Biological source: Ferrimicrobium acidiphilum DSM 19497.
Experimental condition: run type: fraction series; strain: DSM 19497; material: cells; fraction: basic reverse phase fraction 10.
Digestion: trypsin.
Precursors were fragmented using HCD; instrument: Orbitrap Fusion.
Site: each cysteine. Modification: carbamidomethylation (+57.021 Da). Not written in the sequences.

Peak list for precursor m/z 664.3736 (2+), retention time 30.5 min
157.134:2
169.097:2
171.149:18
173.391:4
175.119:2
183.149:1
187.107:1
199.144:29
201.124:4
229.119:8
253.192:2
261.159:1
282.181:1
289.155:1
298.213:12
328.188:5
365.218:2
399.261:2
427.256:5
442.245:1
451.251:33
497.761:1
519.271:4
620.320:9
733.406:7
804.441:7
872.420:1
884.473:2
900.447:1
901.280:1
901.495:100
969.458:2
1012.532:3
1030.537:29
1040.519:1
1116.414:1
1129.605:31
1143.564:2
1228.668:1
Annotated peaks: 175.119 y1; 519.271 y4; 620.320 y5; 733.406 y6; 804.441 y7; 901.495 y8; 451.251 y8++; 1030.537 y9; 1129.605 y10; 1228.668 y11; 199.144 b2; 298.213 b3; 427.256 b4; 884.473 y8-NH3; 442.245 y8-H2O++; 1012.532 y9-H2O; 171.149 a2; 399.261 a4; 169.097 internal-PA; 201.124 internal-VE-CO; 229.119 internal-VE; 282.181 internal-PAL; 328.188 internal-VVE
Sequence: VVVEPALTCAIR [confident]
Modified residues: only the fixed ones
Monoisotopic mass: 1326.7330 Da
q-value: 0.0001
Source protein: D-arabitol-phosphate dehydrogenase (FEAC_14390, A0A0D8FX06)
Position in protein: 100-111
Organism: Ferrimicrobium acidiphilum
Order not fixed by the main ion series: C9-I11